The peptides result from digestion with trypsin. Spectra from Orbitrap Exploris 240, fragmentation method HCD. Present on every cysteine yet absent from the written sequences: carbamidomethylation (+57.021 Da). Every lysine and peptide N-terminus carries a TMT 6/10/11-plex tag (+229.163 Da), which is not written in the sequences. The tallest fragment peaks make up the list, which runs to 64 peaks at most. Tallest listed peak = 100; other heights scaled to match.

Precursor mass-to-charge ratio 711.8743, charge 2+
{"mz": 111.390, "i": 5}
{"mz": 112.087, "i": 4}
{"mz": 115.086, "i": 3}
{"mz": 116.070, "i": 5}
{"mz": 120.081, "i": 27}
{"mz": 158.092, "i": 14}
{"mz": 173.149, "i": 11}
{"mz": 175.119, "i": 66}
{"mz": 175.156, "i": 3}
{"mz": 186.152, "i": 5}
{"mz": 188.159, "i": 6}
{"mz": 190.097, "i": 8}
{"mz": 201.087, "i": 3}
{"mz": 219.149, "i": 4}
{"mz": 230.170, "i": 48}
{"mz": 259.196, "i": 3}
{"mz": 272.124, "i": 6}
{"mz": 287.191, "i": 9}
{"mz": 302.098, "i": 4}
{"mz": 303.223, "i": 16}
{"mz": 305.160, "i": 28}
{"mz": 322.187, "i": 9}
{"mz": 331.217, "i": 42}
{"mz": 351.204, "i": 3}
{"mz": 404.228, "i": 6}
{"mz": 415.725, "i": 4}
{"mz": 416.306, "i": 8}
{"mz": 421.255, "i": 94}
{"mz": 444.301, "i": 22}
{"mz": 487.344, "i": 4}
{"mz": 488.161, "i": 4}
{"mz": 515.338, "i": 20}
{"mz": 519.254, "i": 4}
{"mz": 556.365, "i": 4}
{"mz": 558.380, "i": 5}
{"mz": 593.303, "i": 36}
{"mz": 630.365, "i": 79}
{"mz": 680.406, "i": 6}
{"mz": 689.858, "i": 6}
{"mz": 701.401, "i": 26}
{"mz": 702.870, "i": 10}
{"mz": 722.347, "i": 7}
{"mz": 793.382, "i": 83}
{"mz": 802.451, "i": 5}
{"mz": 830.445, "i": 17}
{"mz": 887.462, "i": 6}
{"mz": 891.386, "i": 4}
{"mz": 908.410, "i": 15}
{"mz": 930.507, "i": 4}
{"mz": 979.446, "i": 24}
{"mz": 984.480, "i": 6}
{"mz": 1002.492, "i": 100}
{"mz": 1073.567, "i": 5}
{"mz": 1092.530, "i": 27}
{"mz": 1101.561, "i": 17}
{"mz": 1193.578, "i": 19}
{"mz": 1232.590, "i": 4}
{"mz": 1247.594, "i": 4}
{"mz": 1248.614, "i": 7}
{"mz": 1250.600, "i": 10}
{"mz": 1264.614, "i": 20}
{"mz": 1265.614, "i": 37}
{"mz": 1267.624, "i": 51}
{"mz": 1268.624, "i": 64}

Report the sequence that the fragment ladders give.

The precursor at m/z 711.8743, charge 2+, has a neutral mass of 1421.734 Da.

Take water plus a proton (19.018) as the start and read the y series from the C-terminus:
y1 175.119: +156.101 = R
y2 322.187: +147.068 = F
y3 421.255: +99.068 = V
y5 593.303: +172.048 = a mass that would fit D + G
y6 722.347: +129.044 = E
y7 793.382: +71.035 = A
y8 908.410: +115.028 = D
y9 979.446: +71.036 = A
y10 1092.530: +113.084 = L/I
Spacing between the final y ion and MH+: 330.21 = T with the terminal +229.16

b ladder from the N-terminus, baseline proton = 1.007:
b1 331.217: +330.210 = T with the terminal +229.16
b2 444.301: +113.084 = L/I
b3 515.338: +71.037 = A
b4 630.365: +115.027 = D
b5 701.401: +71.036 = A
b6 830.445: +129.044 = E
b7 887.462: +57.017 = G
b8 1002.492: +115.030 = D
b9 1101.561: +99.069 = V
Gap from the last b ion to MH+ - H2O: 303.17 = a mass that would fit F + R

Calculated mass 1421.735 Da; matched peptide TLADAEGDVFR. The steps do not tell L from I, so the letters chosen there are not shown by the ladders.

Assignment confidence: 99%
Fragment ions:
mz,ion
1002.492,b8
421.255,y3
793.382,y7
630.365,b4
175.119,y1
230.170,cleaved tag
331.217,b1
593.303,y5
305.160,y2-NH3
1092.530,y10
120.081,F immonium
701.401,b5
979.446,y9
444.301,b2
515.338,b3
830.445,b6
1101.561,b9
303.223,a1
908.410,y8
158.092,y1-NH3
702.870,precursor-H2O^2+
322.187,y2
416.306,a2
722.347,y6
887.462,b7
404.228,y3-NH3
984.480,b8-H2O
272.124,internal GDV
802.451,a6
1073.567,a9
112.087,R-NH3 immonium
302.098,internal EGD
891.386,y8-NH3
487.344,a3
519.254,y4-NH3
201.087,internal AE